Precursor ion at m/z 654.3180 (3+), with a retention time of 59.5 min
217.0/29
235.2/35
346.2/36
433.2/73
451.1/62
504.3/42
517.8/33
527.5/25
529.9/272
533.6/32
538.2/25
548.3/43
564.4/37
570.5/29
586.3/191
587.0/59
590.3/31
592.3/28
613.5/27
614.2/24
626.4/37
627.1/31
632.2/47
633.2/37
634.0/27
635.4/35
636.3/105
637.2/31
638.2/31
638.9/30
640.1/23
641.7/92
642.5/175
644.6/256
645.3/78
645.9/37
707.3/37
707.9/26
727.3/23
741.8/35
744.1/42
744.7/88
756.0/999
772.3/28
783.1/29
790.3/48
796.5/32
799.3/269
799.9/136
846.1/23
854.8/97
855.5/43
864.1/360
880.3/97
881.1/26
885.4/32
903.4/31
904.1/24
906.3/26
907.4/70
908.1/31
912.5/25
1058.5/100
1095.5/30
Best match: FSESPLEIPAYHEGASAR, firm
Precursor mass error: -0.2 ppm
Share of listed intensity explained: 57%
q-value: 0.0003
Source protein: Double zinc ribbon and ankyrin repeat-containing protein 1 (Dzank1, D4A039)
Position in protein: 176-193
Species: Rattus norvegicus
Precursor neutral mass: 1959.932 Da
Assigned peaks: 590.3: y_6, 727.3: y_7, 1058.5: y_10, 529.9: y_10^2+, 586.3: y_11^2+, 756.0: y_14^2+, 799.3: y_15^2+, 864.1: y_16^2+, 907.4: y_17^2+, 235.2: b_2, 451.1: b_4, 548.3: b_5, 790.3: b_7, 903.4: b_8, 641.7: y_12-18^2+, 854.8: y_16-18^2+, 346.2: b_3-18, 433.2: b_4-18, 772.3: b_7-18

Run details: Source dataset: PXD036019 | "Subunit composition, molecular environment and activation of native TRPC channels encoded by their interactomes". The study covers Mus musculus and Rattus norvegicus. Sample details: material: brain plasma membrane-enriched fraction; extract: solubilised in ComplexioLyte CL-91. The protease used was trypsin. The fragment scans are low resolution (about ±0.5 m/z).